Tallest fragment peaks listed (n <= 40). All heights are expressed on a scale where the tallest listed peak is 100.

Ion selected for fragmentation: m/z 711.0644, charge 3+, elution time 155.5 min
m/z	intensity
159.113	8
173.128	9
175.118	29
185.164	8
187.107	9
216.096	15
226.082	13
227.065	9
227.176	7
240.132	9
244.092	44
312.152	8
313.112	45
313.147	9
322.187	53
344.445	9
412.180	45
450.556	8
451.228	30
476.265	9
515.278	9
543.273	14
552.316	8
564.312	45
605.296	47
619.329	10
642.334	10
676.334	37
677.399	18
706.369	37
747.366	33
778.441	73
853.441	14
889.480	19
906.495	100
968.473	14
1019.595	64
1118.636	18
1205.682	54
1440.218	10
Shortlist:
#1 NESVIVNGLSVIQTLLEFR (99%)
Chemical formula: C95H159N25O30 | Theoretical neutral mass: 2130.1685 Da | Intensity explained: 72% | Precursor neutral mass: 2130.171 Da | Residues the ladder does not order: N1-E2, S3-I5, N7-L9
Marked peaks: 159.113 is internal-SV-CO, 175.118 is y(1), 187.107 is internal-SV, 216.096 is a(2), 226.082 is b(2)-H2O, 227.065 is b(2)-NH3, 227.176 is internal-LL, 244.092 is b(2), 313.112 is b(3)-H2O, 322.187 is y(2), 412.180 is b(4)-H2O, 451.228 is y(3), 515.278 is a(5), 543.273 is b(5), 564.312 is y(4), 642.334 is b(6), 677.399 is y(5), 778.441 is y(6), 889.480 is y(7)-NH3, 906.495 is y(7), 1019.595 is y(8), 1118.636 is y(9), 1205.682 is y(10)

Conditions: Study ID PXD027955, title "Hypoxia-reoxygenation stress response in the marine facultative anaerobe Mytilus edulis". The sample originates from Mytilus edulis. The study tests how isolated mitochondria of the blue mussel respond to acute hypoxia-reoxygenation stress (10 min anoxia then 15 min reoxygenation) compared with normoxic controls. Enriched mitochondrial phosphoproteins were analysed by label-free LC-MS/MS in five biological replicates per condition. Sample conditions: material: digestive gland mitochondria; extract: phosphoprotein enrichment; treatment: hypoxia-reoxygenation (10 min anoxia, 15 min reoxygenation). Proteins were proteolysed with trypsin. Instrument of acquisition: Q Exactive.